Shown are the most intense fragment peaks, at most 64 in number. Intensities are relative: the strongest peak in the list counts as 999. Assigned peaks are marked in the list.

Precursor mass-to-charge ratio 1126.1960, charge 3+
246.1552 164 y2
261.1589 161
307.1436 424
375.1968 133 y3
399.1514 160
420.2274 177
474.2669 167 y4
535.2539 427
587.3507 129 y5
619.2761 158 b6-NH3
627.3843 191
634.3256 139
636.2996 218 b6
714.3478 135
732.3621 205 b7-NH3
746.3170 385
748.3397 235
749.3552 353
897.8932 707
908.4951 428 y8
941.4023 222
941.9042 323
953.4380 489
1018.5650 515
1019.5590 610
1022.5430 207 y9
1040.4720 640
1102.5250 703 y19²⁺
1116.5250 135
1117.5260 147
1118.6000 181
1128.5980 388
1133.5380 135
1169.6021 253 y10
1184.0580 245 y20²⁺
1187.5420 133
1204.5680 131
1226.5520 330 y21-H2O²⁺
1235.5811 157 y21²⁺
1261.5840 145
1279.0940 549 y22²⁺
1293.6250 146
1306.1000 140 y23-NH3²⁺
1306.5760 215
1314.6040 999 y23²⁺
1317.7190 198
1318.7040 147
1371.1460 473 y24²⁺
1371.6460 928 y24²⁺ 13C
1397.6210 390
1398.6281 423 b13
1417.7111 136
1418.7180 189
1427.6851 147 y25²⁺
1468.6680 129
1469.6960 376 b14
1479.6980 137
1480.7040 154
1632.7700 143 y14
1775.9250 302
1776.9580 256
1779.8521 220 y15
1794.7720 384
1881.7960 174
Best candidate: GYSTNLLASCYPQAQFYANDFNPSHIVEAR
Conf.: 0.99
Mods: none
Formula: C151H218N40O47S
From protein: Uncharacterized protein sll1526 (sll1526, P74360)
Protein positions: 54-83
Taxon: Synechocystis sp.
Precursor neutral mass: 3375.566 Da

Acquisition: Species of origin: Synechocystis sp. PCC 6803 substr. GT-S. Sample conditions: treatment: BS3 chemical cross-linking. Proteolysis: trypsin. The instrument in this experiment was Q Exactive HF.